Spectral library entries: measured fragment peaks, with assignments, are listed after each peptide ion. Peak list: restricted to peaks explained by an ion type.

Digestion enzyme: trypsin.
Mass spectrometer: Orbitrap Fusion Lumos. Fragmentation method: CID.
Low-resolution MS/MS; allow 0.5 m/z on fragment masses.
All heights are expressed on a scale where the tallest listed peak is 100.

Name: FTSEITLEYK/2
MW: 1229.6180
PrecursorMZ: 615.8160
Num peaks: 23
221.15 11 a2
231.10 5 b2-H2O
249.07 17 b2
310.15 11 y2
318.03 3 b3-H2O
421.10 2 y3-H2O
439.13 8 y3
447.04 5 b4-H2O
465.07 7 b4
482.67 21 y8-H2O 2+
552.09 10 y4
560.02 8 b5-H2O
578.04 10 b5
579.08 3 b5 M+1
606.66 24 p-H2O 2+
653.12 28 y5
654.10 2 y5 M+1
766.14 20 y6
895.25 11 y7
903.32 5 b8-H2O
921.32 7 b8
964.28 7 y8-H2O
982.37 100 y8
Confidence in the match: 99%

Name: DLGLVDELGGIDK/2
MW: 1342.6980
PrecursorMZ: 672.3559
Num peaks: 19
229.07 9 b2
286.00 26 b3
371.11 12 a4
375.18 10 y3
399.16 35 b4
432.18 18 y4
472.12 8 y5-NH3
489.02 37 y5
498.12 44 b5
558.14 20 y11 2+
602.30 14 y6
613.18 13 b6
663.46 17 p-H2O 2+
731.17 17 y7
846.25 92 y8
855.24 22 b8
945.31 100 y9
1082.43 15 b11
1115.39 30 y11
Confidence in the match: 99%

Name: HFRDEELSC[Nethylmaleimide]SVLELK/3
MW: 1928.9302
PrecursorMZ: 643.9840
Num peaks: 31
242.13 5 y2-H2O
260.13 11 y2
278.54 5 b4 2+
343.15 9 b5 2+
371.12 7 y3-H2O
407.80 26 b6 2+
455.17 7 b7-H2O 2+
464.28 31 b7 2+
502.14 18 y4 or y8 2+
507.73 33 b8 2+
601.28 7 y5
612.68 14 b9-H2O 2+
621.53 12 b9 2+
623.29 5 y10 2+
637.81 12 p-H2O 3+
656.19 11 b10-H2O 2+
665.04 15 b10 2+
688.24 17 y6 or y11 2+
705.71 27 b11-H2O 2+
714.53 18 b11 2+
771.19 28 b12 2+
814.14 16 b6
826.82 8 b13-H2O 2+
835.72 100 b13 2+
892.24 11 b14 2+
896.87 46 y14 2+
916.38 20 y7
917.36 6 y7 M+1
927.32 12 b7
1003.43 38 y8
1116.41 6 y9
Confidence in the match: 99%

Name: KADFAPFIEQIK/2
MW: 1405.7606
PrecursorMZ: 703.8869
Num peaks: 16
243.10 6 y2-NH3
315.18 6 b3
462.21 6 b4
505.16 7 a5
517.17 8 y4
533.09 34 b5
604.33 16 y10 2+
694.81 45 p-H2O 2+
874.35 100 y7
890.33 11 b8
945.32 31 y8
1092.49 31 y9
1147.44 12 b10
1207.57 28 y10
1260.55 20 b11
1278.65 23 y11
Confidence in the match: 99%